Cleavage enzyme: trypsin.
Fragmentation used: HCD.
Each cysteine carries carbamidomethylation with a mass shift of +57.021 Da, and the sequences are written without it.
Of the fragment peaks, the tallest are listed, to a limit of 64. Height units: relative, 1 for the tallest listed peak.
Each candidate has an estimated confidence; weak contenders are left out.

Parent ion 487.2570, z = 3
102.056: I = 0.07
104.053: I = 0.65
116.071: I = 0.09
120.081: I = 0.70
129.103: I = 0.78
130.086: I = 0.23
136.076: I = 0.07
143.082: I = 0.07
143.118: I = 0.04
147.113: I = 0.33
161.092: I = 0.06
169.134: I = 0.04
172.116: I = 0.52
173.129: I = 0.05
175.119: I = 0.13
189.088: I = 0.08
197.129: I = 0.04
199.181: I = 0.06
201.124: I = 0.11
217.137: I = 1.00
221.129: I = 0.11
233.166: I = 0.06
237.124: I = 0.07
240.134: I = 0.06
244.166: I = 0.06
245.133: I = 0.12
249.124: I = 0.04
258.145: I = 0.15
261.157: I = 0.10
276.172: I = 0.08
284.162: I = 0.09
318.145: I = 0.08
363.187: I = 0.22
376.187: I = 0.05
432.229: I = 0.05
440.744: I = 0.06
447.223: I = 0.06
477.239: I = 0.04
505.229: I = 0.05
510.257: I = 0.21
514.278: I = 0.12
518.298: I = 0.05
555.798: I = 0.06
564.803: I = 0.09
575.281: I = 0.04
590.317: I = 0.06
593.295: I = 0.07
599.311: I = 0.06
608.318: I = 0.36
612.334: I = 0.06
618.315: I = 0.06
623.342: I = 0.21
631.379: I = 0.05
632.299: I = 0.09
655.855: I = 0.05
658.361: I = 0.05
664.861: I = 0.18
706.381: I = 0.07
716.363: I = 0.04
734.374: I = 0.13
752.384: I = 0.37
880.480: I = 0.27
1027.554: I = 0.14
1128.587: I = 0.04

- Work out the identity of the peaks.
  * 147.113 = y1 +K
* 363.187 = y3 +SE
* 510.257 = y4 +F
* 623.342 = y5 +L
* 752.384 = y6 +E
* 880.480 = y7 +K
* 440.744 = y7^2+
* 1027.554 = y8 +F
* 514.278 = y8^2+
* 1128.587 = y9 +T
* 564.803 = y9^2+
* 608.318 = y10^2+ +S
* 664.861 = y11^2+ +L
* 245.133 = b2 +ML
* 129.103 = y1-H2O
* 130.086 = y1-NH3
* 258.145 = y2-H2O
* 734.374 = y6-H2O
* 432.229 = y7-NH3^2+
* 555.798 = y9-H2O^2+
* 599.311 = y10-H2O^2+
* 655.855 = y11-H2O^2+
* 217.137 = a2
* 161.092 = int(ST-CO)
* 173.129 = int(LS-CO)
* 189.088 = int(ST)
* 201.124 = int(LS)
* 221.129 = int(TF-CO)
* 249.124 = int(TF)
* 276.172 = int(FK)
* 477.239 = int(ELFS)
* 518.298 = int(FKEL)
* 102.056 = immonium E
* 104.053 = immonium M
* 120.081 = immonium F

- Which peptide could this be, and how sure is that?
  MLSTFKELFSEK (secure, 99%)

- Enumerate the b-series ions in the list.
  b2.

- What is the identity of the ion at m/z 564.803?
  m/z 564.803, ion y9^2+, the last 9 residues (TFKELFSEK), charge 2+.